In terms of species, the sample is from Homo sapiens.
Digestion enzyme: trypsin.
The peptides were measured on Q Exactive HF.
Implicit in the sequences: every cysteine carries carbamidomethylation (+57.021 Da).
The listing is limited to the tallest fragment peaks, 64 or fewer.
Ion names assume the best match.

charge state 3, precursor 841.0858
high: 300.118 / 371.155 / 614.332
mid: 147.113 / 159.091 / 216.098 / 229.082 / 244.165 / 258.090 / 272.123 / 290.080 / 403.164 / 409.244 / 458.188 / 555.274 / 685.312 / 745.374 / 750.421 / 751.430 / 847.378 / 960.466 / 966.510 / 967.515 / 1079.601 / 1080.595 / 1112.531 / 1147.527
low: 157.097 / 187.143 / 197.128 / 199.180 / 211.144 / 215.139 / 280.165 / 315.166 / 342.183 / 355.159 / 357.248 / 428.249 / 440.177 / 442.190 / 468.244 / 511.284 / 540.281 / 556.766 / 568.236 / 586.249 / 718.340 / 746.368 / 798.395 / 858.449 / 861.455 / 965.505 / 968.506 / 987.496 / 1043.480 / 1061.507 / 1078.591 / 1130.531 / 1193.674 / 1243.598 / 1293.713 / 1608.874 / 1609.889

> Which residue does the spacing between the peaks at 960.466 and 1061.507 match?
The residue mass of threonine (T) is 101.048, which matches the gap of 101.041.

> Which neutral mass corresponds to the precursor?
2520.236 Da, which is the difference m/z − 1.00728 multiplied by 3.

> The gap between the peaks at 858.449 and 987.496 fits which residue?
The peaks are 129.047 apart, matching glutamate (E) with residue mass 129.043.

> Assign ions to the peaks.
y(1) at 147.113, y(2) at 244.165, y(3) at 357.248, y(5) at 614.332, y(6) at 745.374, y(7) at 858.449, y(8) at 987.496, y(9) at 1147.527, b(4) at 442.190, b(5) at 555.274, b(6) at 718.340, b(7) at 847.378, b(8) at 960.466, b(9) at 1061.507, b(10)-H2O at 1130.531, a(2) at 157.097, int LMP at 342.183, int PQE at 355.159, int ICE at 403.164, int PQEL at 468.244

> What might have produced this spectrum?
SPQELYELTSLICELMPCLPK
P(correct): 0.99